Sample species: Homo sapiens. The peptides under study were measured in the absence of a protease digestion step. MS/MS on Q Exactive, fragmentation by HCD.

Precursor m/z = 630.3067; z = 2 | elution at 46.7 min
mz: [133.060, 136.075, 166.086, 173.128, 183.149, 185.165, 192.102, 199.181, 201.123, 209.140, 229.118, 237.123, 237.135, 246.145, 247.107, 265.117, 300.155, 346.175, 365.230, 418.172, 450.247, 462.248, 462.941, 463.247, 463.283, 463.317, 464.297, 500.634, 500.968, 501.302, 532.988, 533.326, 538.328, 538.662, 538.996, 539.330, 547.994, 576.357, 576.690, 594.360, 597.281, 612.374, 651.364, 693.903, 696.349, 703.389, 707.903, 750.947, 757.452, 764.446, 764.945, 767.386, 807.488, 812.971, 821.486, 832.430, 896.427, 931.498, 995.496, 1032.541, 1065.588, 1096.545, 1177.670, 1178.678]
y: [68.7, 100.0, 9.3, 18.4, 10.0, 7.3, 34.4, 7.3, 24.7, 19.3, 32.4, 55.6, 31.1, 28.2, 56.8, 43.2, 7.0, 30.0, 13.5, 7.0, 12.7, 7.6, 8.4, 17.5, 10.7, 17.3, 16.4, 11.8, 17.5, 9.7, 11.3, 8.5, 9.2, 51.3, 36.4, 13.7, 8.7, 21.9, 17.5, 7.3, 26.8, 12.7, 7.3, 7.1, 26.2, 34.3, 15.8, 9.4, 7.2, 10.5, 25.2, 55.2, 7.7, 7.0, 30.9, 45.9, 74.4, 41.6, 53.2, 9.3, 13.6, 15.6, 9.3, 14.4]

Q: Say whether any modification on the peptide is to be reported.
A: Yes (oxidation on M7).

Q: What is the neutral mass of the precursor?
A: That works out to 1258.599 Da: (m/z − 1.00728) × 2.

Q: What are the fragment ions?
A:
m/z 136.075: imm Y
m/z 166.086: y1
m/z 237.123: a2
m/z 247.107: b2-H2O
m/z 265.117: b2
m/z 300.155: internal-VEA
m/z 346.175: b3-H2O
m/z 450.247: y3
m/z 597.281: y4
m/z 696.349: y5
m/z 703.389: y6-CH4SO
m/z 767.386: y6
m/z 832.430: y7-CH4SO
m/z 896.427: y7
m/z 931.498: y8-CH4SO
m/z 995.496: y8
m/z 1032.541: y9-CH4SO
m/z 1096.545: y9

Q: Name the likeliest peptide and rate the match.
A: YTVEAVM(+15.99)RQF [near certain]